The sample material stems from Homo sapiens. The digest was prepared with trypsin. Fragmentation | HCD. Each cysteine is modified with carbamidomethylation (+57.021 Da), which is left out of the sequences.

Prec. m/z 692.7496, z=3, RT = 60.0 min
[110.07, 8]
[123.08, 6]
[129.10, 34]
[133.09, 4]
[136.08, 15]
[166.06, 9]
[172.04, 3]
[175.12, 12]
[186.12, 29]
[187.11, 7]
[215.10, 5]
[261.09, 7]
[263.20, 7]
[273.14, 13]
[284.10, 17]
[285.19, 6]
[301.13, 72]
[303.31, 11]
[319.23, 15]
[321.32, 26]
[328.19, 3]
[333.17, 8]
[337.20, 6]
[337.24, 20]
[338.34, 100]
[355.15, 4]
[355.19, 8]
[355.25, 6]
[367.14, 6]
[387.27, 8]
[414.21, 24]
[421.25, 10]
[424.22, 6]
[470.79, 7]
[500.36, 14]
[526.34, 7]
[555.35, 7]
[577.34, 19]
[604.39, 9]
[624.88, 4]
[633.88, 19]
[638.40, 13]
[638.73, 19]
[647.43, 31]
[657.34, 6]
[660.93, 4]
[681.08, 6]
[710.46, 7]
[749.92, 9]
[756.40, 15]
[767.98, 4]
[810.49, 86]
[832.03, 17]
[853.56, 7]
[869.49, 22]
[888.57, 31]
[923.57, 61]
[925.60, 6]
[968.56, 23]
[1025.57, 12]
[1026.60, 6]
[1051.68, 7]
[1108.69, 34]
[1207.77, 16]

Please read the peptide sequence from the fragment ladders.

Precursor (3+) at m/z 692.7496: neutral mass 2075.227 Da.

y ions, from the C-terminus, starting at water plus a proton (19.018):
y1 175.12: +156.10 = R
y3 387.27: +212.15 = a mass that would fit L/I + V
y4 500.36: +113.09 = L/I
y5 647.43: +147.07 = F
y6 810.49: +163.06 = Y
y7 923.57: +113.08 = L/I
y8 1051.68: +128.11 = K
y9 1108.69: +57.01 = G
y10 1207.77: +99.08 = V
From the end of the y ladder to the whole peptide (MH+): 868.46 = residues not identified by this step

b series (read from the N-terminus; start 1.007, a proton):
b2 301.13: +300.12 = a mass that would fit H + Y, or N + W
b3 414.21: +113.08 = L/I
b5 657.34: +243.13 = a mass that would fit D + K, or R + S
b6 756.40: +99.06 = V
b7 869.49: +113.09 = L/I
b8 968.56: +99.07 = V
b9 1025.57: +57.01 = G

What the steps support is <300.12>L<243.13>VLVGKLYFL<212.15>R; they leave the rest open. L stands for leucine or isoleucine, which have the same mass.

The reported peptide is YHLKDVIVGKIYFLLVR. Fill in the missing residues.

300.12 Da is YH, whose residues add up to 300.122.
243.13 Da is KD, whose residues add up to 243.122.
212.15 Da is LV, whose residues add up to 212.152.
Its calculated mass is 2075.230 Da, and the precursor gives 2075.227.

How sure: confident
Fragment ions:
mz,ion
110.07,imm. H
136.08,imm. Y
175.12,y1
186.12,internal GK
187.11,internal DV-28
215.10,internal DV
273.14,a2
285.19,internal VGK
301.13,b2
328.19,internal DVI
387.27,y3
414.21,b3
424.22,internal IYF
500.36,y4
526.34,y8(2+)
577.34,b10(2+)
604.39,y10(2+)
624.88,b11-18(2+)
633.88,b11(2+)
638.40,y16(3+)
638.73,y16(3+) iso1
647.43,y5
657.34,b5
660.93,y11(2+)
710.46,y12(2+)
756.40,b6
767.98,y13(2+)
810.49,y6
832.03,y14(2+)
869.49,b7
888.57,y15(2+)
923.57,y7
968.56,b8
1025.57,b9
1051.68,y8
1108.69,y9
1207.77,y10